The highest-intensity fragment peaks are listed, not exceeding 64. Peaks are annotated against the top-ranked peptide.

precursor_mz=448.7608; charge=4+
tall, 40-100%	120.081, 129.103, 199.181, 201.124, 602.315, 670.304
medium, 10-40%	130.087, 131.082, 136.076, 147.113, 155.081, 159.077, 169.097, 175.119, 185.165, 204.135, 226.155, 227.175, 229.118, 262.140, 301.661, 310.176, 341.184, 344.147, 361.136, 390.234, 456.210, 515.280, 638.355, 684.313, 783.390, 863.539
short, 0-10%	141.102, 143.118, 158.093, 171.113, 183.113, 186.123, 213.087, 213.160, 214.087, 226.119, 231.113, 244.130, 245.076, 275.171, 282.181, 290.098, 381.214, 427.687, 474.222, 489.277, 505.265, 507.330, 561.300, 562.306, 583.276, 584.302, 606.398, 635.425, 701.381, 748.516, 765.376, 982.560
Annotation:
129.103: y1-H2O
130.087: y1-NH3
147.113: y1
201.124: a2
229.118: b2
244.130: y2-H2O
262.140: y2
282.181: internal PAL
301.661: y5^2+
341.184: internal PDK
344.147: b3
390.234: y3
456.210: internal PDKD
505.265: y4
507.330: internal PKPAL
584.302: y5-H2O
602.315: y5
606.398: internal PKPALV
701.381: y6
982.560: y9
Sequences that fit: {"VEDIKPKPALVPDKDK": 0.99}
Chemical formula: C81H138N20O25; Calculated monoisotopic mass: 1791.0142 Da; Precursor error: -0.1 ppm; Explained intensity: 40%; Cleavages seen: 9 of 15; Measured neutral mass: 1791.014 Da

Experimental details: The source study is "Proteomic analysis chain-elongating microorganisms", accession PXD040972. Sample details: organism: Clostridium kluyveri-dominated enrichment culture; material: cell pellet; medium: mineral medium. The digest was prepared with trypsin. Fragment spectra were generated by HCD and measured on Q Exactive.